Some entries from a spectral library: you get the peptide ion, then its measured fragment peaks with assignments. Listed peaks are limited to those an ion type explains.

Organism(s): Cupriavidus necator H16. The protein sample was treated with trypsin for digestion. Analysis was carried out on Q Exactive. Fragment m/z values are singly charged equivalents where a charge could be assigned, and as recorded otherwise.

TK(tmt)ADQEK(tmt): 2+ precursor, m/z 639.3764
101.072 18 Q immonium
230.171 213 whole tag
376.278 73 y1
459.315 36 b2
505.322 14 y2
630.373 30 parent-H2O++
633.380 88 y3
645.378 135 b4
748.407 20 y4
773.439 16 b5
819.443 30 y5
902.477 30 b6
1176.705 29 y6
1277.751 999 parent
P(correct): 0.99